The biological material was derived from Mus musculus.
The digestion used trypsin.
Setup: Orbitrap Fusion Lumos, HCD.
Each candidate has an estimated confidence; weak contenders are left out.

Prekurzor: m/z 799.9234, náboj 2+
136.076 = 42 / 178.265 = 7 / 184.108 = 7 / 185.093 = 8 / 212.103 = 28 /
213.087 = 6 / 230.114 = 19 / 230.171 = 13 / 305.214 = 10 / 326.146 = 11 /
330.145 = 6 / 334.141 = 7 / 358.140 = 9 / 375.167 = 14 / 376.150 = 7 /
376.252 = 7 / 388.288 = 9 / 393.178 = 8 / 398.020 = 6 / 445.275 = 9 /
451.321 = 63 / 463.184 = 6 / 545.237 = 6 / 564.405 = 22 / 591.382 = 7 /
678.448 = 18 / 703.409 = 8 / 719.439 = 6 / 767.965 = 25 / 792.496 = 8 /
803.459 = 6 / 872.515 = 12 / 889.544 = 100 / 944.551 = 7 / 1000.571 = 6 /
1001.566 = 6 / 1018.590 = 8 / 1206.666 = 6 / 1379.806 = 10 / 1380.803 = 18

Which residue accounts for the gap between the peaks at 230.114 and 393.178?
gap=163.064; residue=tyrosine (Y); residue mass=163.063

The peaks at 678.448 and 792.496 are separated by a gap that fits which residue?
Gap of 114.048 observed, consistent with residue mass 114.043 for asparagine (N).

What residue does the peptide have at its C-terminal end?
K (lysine).

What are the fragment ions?
451.32 y1; 564.41 y2; 678.45 y3; 792.50 y4; 889.54 y5; 445.28 y5²⁺; 1018.59 y6; 1206.67 y8; 230.11 b2; 393.18 b3; 872.52 y5-NH3; 1000.57 y6-H2O; 1001.57 y6-NH3; 212.10 b2-H2O; 213.09 b2-NH3; 375.17 b3-H2O; 376.15 b3-NH3; 463.18 b4-NH3; 326.15 int(PNN); 136.08 imm Y; 305.21 cleaved tag

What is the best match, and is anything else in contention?
QTYSTEPNNLK[TMTpro]
Confidence: secure